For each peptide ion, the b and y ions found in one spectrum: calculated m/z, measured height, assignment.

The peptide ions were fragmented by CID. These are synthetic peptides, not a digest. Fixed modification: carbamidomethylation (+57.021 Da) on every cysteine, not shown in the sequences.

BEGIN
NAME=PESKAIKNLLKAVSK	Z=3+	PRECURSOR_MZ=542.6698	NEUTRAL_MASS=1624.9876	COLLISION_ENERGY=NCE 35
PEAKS
227.103(25) <b(2)>
377.727(12) <b(7)^2>
404.250(12) <y(4)>
434.748(25) <b(8)^2>
436.782(25) <y(8)^2>
442.230(12) <b(4)>
491.290(25) <b(9)^2>
500.829(12) <y(9)^2>
513.267(25) <b(5)>
532.345(38) <y(5)>
592.890(25) <y(11)^2>
626.351(25) <b(6)>
645.429(38) <y(6)>
647.398(25) <b(12)^2>
656.937(12) <y(12)^2>
696.932(50) <b(13)^2>
700.453(100) <y(13)^2>
740.448(50) <b(14)^2>
758.513(12) <y(7)>
764.975(50) <y(14)^2>
872.556(25) <y(8)>
END

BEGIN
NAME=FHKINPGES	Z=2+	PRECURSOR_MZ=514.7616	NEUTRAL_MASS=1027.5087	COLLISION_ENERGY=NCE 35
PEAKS
235.092(1) <y(2)>
285.135(28) <b(2)>
389.167(30) <y(4)>
397.719(6) <b(7)^2>
413.230(8) <b(3)>
441.227(23) <y(8)^2>
462.240(100) <b(8)^2>
503.210(7) <y(5)>
526.314(4) <b(4)>
616.294(2) <y(6)>
640.357(24) <b(5)>
744.389(44) <y(7)>
794.431(5) <b(7)>
881.448(1) <y(8)>
923.473(3) <b(8)>
END

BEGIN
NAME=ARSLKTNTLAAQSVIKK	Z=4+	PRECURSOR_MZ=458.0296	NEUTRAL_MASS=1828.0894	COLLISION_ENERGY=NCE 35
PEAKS
130.102(2) <y(3)^3>
147.113(8) <y(1)>
228.146(5) <b(2)>
244.184(6) <y(4)^2>
258.501(3) <y(7)^3>
275.208(11) <y(2)>
278.682(3) <b(5)^2>
282.180(3) <y(8)^3>
287.700(14) <y(5)^2>
291.503(2) <b(8)^3>
315.178(3) <b(3)>
319.875(6) <y(9)^3>
329.206(9) <b(6)^2>
351.729(6) <y(6)^2>
352.877(8) <b(10)^3>
353.557(2) <y(10)^3>
376.556(9) <b(11)^3>
386.227(6) <b(7)^2>
387.248(14) <y(7)^2>
388.292(52) <y(3)>
391.571(3) <y(11)^3>
419.242(29) <b(12)^3>
422.766(15) <y(8)^2>
425.254(3) <y(12)^3>
428.262(47) <b(4)>
436.751(24) <b(8)^2>
448.253(11) <b(13)^3>
467.952(3) <y(13)^3>
479.308(9) <y(9)^2>
481.276(3) <b(14)^3>
487.360(32) <y(4)>
493.293(18) <b(9)^2>
505.647(6) <y(14)^3>
528.812(67) <b(10)^2>
529.832(30) <y(10)^2>
534.658(9) <y(15)^3>
556.357(45) <b(5)>
561.669(9) <b(16)^3>
564.330(68) <b(11)^2>
574.392(100) <y(5)>
586.854(24) <y(11)^2>
628.359(17) <b(12)^2>
637.377(17) <y(12)^2>
657.404(3) <b(6)>
671.875(26) <b(13)^2>
701.425(3) <y(13)^2>
702.451(8) <y(6)>
721.410(8) <b(14)^2>
771.447(2) <b(7)>
773.488(3) <y(7)>
777.952(8) <b(15)^2>
844.525(5) <y(8)>
END

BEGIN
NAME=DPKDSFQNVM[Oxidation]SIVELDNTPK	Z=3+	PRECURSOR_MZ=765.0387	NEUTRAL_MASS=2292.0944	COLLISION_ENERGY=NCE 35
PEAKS
244.166(11) <y(2)>
341.182(4) <b(3)>
345.213(10) <y(3)>
409.688(2) <b(7)^2>
456.209(4) <b(4)>
458.243(11) <y(8)^2>
459.256(11) <y(4)>
466.709(5) <b(8)^2>
516.243(15) <b(9)^2>
543.241(5) <b(5)>
558.301(4) <y(10)^2>
574.283(26) <y(5)>
589.761(17) <b(10)^2>
631.818(10) <y(11)^2>
633.277(22) <b(11)^2>
681.353(62) <y(12)^2>
687.367(24) <y(6)>
690.309(66) <b(6)>
738.374(24) <y(13)^2>
739.353(55) <b(13)^2>
802.403(2) <y(14)^2>
803.875(29) <b(14)^2>
816.410(54) <y(7)>
818.368(13) <b(7)>
860.417(33) <b(15)^2>
915.478(100) <y(8)>
917.930(19) <b(16)^2>
919.454(10) <y(16)^2>
932.411(10) <b(8)>
974.951(15) <b(17)^2>
976.967(2) <y(17)^2>
1025.475(25) <b(18)^2>
1028.562(11) <y(9)>
1031.479(13) <b(9)>
1041.015(3) <y(18)^2>
1074.002(6) <b(19)^2>
1089.541(6) <y(19)^2>
1115.594(22) <y(10)>
1178.515(3) <b(10)>
1262.630(9) <y(11)>
1265.547(2) <b(11)>
1378.631(4) <b(12)>
END

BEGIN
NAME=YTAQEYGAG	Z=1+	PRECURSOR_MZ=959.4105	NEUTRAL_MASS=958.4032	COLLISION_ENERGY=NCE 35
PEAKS
367.161(2) <y(4)>
464.214(8) <b(4)>
496.204(3) <y(5)>
593.257(27) <b(5)>
624.262(8) <y(6)>
695.299(13) <y(7)>
756.320(51) <b(6)>
796.347(6) <y(8)>
813.341(22) <b(7)>
884.378(100) <b(8)>
END

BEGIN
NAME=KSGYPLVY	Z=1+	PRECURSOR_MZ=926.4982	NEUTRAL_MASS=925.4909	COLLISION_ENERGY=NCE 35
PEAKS
281.150(2) <y(2)>
436.219(12) <b(4)>
491.286(23) <y(4)>
533.272(2) <b(5)>
646.356(14) <b(6)>
654.350(3) <y(5)>
745.424(100) <b(7)>
798.403(2) <y(7)>
END

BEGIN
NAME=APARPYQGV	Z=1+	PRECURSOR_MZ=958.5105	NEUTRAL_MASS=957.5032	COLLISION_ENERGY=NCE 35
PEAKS
303.166(6) <y(3)>
396.235(100) <b(4)>
466.230(3) <y(4)>
493.288(3) <b(5)>
563.282(80) <y(5)>
656.352(22) <b(6)>
719.383(78) <y(6)>
784.410(28) <b(7)>
790.421(76) <y(7)>
841.432(58) <b(8)>
887.473(12) <y(8)>
END

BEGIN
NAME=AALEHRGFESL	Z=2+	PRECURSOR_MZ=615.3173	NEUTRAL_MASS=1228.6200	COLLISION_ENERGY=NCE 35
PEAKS
219.134(6) <y(2)>
256.166(4) <b(3)>
339.688(4) <b(6)^2>
348.177(3) <y(3)>
354.687(3) <y(6)^2>
368.198(2) <b(7)^2>
385.208(8) <b(4)>
423.217(10) <y(7)^2>
441.733(9) <b(8)^2>
487.738(14) <y(8)^2>
495.245(3) <y(4)>
506.254(100) <b(9)^2>
522.267(17) <b(5)>
544.280(48) <y(9)^2>
549.770(63) <b(10)^2>
552.266(6) <y(5)>
579.799(24) <y(10)^2>
678.368(13) <b(6)>
708.367(20) <y(6)>
735.390(8) <b(7)>
845.426(41) <y(7)>
882.458(12) <b(8)>
974.469(20) <y(8)>
1011.501(10) <b(9)>
1087.553(5) <y(9)>
END

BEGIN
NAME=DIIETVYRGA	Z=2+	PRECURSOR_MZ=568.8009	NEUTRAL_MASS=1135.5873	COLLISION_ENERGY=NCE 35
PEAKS
229.118(40) <b(2)>
303.178(47) <y(3)>
333.682(1) <y(6)^2>
342.202(41) <b(3)>
398.203(3) <y(7)^2>
454.745(73) <y(8)^2>
466.241(100) <y(4)>
471.245(33) <b(4)>
495.766(8) <b(8)^2>
511.287(7) <y(9)^2>
524.277(16) <b(9)^2>
565.309(2) <y(5)>
666.357(74) <y(6)>
671.361(36) <b(6)>
795.400(84) <y(7)>
834.424(29) <b(7)>
908.484(75) <y(8)>
END

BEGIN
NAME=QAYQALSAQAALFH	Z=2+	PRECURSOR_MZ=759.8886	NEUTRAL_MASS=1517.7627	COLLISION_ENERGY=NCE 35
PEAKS
303.145(24) <y(2)>
363.166(8) <b(3)>
416.229(29) <y(3)>
487.266(35) <y(4)>
491.225(2) <b(4)>
558.303(3) <y(5)>
562.262(16) <b(5)>
660.341(8) <y(12)^2>
675.346(2) <b(6)>
686.362(74) <y(6)>
695.859(3) <y(13)^2>
833.415(26) <b(8)>
844.431(3) <y(8)>
957.515(100) <y(9)>
1032.511(24) <b(10)>
1103.548(32) <b(11)>
1216.632(21) <b(12)>
1319.674(35) <y(12)>
1363.700(11) <b(13)>
END

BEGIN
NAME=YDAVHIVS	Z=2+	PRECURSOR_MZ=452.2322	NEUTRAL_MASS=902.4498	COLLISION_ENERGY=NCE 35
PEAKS
205.118(8) <y(2)>
279.098(40) <b(2)>
318.202(2) <y(3)>
350.135(29) <b(3)>
370.701(2) <y(7)^2>
399.711(100) <b(7)^2>
554.330(9) <y(5)>
586.262(7) <b(5)>
625.367(52) <y(6)>
699.346(28) <b(6)>
740.394(9) <y(7)>
798.414(54) <b(7)>
END

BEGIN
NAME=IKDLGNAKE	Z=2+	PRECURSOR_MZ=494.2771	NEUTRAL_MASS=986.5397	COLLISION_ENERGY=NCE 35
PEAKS
148.060(6) <y(1)>
242.186(14) <b(2)>
276.155(6) <y(2)>
347.193(4) <y(3)>
357.213(13) <b(3)>
373.688(2) <y(7)^2>
420.751(27) <b(8)^2>
437.735(47) <y(8)^2>
461.235(10) <y(4)>
470.297(13) <b(4)>
518.257(19) <y(5)>
527.319(2) <b(5)>
631.341(31) <y(6)>
641.362(4) <b(6)>
712.399(18) <b(7)>
746.368(100) <y(7)>
840.494(19) <b(8)>
874.463(6) <y(8)>
END

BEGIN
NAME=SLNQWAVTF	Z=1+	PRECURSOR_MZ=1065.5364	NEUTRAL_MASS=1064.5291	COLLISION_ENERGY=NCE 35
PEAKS
366.202(2) <y(3)>
443.225(2) <b(4)>
623.319(8) <y(5)>
629.304(15) <b(5)>
700.341(34) <b(6)>
751.377(4) <y(6)>
799.410(100) <b(7)>
865.420(29) <y(7)>
900.457(88) <b(8)>
END